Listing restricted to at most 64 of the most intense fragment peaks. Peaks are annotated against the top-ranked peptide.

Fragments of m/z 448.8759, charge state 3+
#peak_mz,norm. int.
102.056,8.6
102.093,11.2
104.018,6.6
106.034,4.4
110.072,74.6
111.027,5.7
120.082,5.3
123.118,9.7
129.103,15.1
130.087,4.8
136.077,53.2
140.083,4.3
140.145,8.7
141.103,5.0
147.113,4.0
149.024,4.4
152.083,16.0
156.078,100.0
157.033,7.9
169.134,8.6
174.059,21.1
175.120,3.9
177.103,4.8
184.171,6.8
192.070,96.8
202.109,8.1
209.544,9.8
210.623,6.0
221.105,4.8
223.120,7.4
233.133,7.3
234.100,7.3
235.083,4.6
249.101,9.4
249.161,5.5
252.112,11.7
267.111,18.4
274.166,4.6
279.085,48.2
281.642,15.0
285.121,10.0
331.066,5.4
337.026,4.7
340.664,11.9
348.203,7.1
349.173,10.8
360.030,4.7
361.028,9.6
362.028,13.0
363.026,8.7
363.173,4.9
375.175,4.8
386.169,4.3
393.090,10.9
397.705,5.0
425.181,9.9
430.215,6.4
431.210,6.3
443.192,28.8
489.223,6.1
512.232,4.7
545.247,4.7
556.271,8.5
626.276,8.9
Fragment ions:
156.078 y1
110.072 imm H
136.077 imm Y
443.192 y4
267.111 y2-H2O
285.121 y2
425.181 y4-H2O
626.276 b5
102.056 imm E
556.271 y5
233.133 a2
375.175 b3
512.232 b4
386.169 y3
Possible identities:
#1 M[+15.9949]LNHNYIGTEH (confidence 95%)
#2 MLNH[+15.9949]NYIGTEH (confidence 5%)
Monoisotopic mass: 1343.5928 Da
Error: +9.7 ppm
Backbone bonds with an ion: 8 of 10
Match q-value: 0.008
Protein: ATP-dependent Clp protease ATP-binding subunit ClpC1 (clpC1, A0R574)
Protein positions: 22-32
Cleavage: one end was not made by the enzyme

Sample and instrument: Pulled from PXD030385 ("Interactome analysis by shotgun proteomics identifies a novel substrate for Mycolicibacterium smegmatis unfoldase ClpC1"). Taxon: Mycolicibacterium smegmatis MC2 155. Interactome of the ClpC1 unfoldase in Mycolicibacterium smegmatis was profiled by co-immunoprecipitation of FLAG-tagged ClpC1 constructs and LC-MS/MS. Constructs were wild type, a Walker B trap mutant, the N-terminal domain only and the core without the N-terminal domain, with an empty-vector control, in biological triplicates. Sample details: strain: MC2155; treatment: anti-FLAG co-immunoprecipitation. The proteins had been digested by trypsin. Spectra were acquired on Q Exactive.